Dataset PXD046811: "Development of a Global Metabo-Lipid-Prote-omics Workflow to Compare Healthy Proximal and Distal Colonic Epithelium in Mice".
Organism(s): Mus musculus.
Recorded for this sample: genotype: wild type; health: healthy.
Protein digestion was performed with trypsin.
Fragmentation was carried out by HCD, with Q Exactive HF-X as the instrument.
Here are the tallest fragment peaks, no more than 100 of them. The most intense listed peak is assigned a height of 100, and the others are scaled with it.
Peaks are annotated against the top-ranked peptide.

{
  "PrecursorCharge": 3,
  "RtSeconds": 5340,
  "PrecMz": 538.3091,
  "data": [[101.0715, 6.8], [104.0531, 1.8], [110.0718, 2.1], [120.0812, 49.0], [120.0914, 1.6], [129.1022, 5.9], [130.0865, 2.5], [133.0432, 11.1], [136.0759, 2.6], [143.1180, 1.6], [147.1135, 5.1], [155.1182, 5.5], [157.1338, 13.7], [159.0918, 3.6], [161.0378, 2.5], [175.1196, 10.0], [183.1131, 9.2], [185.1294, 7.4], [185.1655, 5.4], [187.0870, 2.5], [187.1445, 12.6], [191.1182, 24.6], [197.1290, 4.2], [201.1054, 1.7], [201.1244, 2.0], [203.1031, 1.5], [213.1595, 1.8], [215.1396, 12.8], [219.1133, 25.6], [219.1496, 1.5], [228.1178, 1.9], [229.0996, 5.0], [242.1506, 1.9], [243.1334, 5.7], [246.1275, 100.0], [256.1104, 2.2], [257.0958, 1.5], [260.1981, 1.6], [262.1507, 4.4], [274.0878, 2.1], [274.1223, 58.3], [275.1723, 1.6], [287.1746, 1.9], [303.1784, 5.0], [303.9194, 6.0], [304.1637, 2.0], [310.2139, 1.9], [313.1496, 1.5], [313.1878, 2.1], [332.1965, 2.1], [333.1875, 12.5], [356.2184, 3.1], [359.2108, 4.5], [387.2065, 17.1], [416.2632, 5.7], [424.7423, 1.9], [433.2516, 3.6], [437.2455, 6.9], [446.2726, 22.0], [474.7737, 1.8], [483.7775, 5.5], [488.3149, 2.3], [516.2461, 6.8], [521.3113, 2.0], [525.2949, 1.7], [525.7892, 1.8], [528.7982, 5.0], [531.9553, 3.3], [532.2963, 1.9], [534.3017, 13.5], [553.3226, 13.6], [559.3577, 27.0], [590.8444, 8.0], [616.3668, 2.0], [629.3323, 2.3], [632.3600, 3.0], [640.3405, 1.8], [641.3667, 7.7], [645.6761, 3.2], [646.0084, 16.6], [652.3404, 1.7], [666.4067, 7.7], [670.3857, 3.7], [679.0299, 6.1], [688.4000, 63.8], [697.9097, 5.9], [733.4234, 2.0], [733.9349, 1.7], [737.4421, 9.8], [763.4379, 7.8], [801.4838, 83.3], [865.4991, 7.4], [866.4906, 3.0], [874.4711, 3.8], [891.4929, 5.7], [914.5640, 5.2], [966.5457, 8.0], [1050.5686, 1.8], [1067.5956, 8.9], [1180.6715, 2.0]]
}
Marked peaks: 120.08 = imm. F, 219.11 = b2, 191.12 = a2, 553.32 = y4, 534.30 = y9^2, 175.12 = y1, 737.44 = y6, 1067.60 = y9, 590.84 = y10^2, 966.55 = y8, 641.37 = y11^2, 666.41 = y5, 865.50 = y7, 101.07 = imm. Q, 697.91 = y12^2, 416.26 = y3, 483.78 = y8^2, 303.18 = y2, 632.36 = y11-18^2, 332.20 = b3, 110.07 = imm. H, 313.19 = internal QAL, 1180.67 = y10, 733.42 = y13^2, 424.74 = y7-17^2, 474.77 = y8-18^2, 525.79 = y9-17^2, 1050.57 = y9-17, 525.29 = y9-18^2, 201.11 = b2-18
Suggested sequence: FALTLTTQALHIQR - 0.99
Modifications: none | Monoisotopic mass: 1611.9097 Da | Precursor error: -2.6 ppm | Explained intensity: 28% | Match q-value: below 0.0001 | Protein: Sphingosine kinase 2 (Sphk2, Q9JIA7) | Measured neutral mass: 1611.905 Da | Residues whose order the peaks leave open: none
Another precursor seems to contribute: C[Carbamidomethyl]LIEILASR (2+, m/z 537.80): 262.15 = y2, 274.12 = b2, 333.19 = y3, 387.21 = b3, 446.27 = y4, 516.25 = b4, 559.36 = y5, 629.33 = b5, 688.40 = y6, 801.48 = y7, 914.56 = y8